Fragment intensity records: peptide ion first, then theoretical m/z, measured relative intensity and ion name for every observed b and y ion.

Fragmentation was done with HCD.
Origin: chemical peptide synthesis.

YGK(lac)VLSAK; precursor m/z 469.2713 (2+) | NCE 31
147.11,52% (y1)
218.15,29% (y2)
221.09,28% (b2)
260.64,1% (b4^2)
305.18,39% (y3)
317.18,1% (b5^2)
359.23,9% (y6^2)
387.74,5% (y7^2)
396.22,2% (b7^2)
418.27,41% (y4)
421.21,45% (b3)
517.33,42% (y5)
520.28,27% (b4)
633.36,4% (b5)
717.45,32% (y6)
720.39,1% (b6)
774.47,100% (y7)

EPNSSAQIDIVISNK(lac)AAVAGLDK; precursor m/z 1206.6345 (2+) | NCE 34
147.11,37% (y1)
227.10,24% (b2)
262.14,38% (y2)
375.22,14% (y3)
432.25,59% (y4)
503.28,100% (y5)
602.35,73% (y6)
673.39,70% (y7)
744.43,62% (y8)
944.54,22% (y9)
1058.58,25% (y10)
1145.62,85% (y11)
1258.70,58% (y12)
1357.77,48% (y13)
1470.85,31% (y14)
1585.88,44% (y15)
1698.96,26% (y16)

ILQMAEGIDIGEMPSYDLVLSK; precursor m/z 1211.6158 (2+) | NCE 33
147.11,28% (y1)
227.18,36% (b2)
234.14,39% (y2)
347.23,52% (y3)
355.23,100% (b3)
446.30,28% (y4)
486.27,10% (b4)
557.31,12% (b5)
559.38,36% (y5)
674.41,21% (y6)
686.35,22% (b6)
743.38,29% (b7)
837.47,12% (y7)
971.49,24% (b9)
1021.56,85% (y9)
1034.50,30% (y19^2)
1152.60,26% (y10)
1338.66,42% (y12)
1451.74,14% (y13)
1566.77,16% (y14)
1736.88,9% (y16)

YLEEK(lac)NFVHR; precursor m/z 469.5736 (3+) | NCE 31
156.59,2% (y2^2)
175.12,86% (y1)
206.13,4% (y3^2)
277.15,42% (b2)
279.66,6% (y4^2)
312.18,100% (y2)
336.68,3% (y5^2)
368.18,3% (b5^2)
406.20,4% (b3)
411.25,69% (y3)
425.20,4% (b6^2)
436.74,35% (y6^2)
498.74,2% (b7^2)
501.26,21% (y7^2)
535.24,3% (b4)
548.27,23% (b8^2)
558.31,48% (y4)
565.78,37% (y8^2)
622.33,27% (y9^2)
672.36,65% (y5)
849.40,4% (b6)
872.47,30% (y6)
996.47,1% (b7)
1001.52,21% (y7)
1095.54,1% (b8)
1130.56,3% (y8)

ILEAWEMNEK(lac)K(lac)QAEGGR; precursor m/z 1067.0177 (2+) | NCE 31
175.12,43% (y1)
227.18,69% (b2)
232.14,22% (y2)
289.16,100% (y3)
356.22,53% (b3)
418.20,54% (y4)
427.26,69% (b4)
489.24,64% (y5)
617.30,61% (y6)
630.81,5% (y10^2)
742.38,25% (b6)
817.42,62% (y7)
873.42,3% (b7)
987.46,7% (b8)
1010.48,7% (y16^2)
1017.53,46% (y8)
1116.50,11% (b9)
1146.57,30% (y9)
1260.62,55% (y10)
1316.62,6% (b10)
1391.66,65% (y11)
1516.74,4% (b11)
1520.70,55% (y12)
1706.78,8% (y13)
1715.83,3% (b13)
1777.82,7% (y14)
1906.86,5% (y15)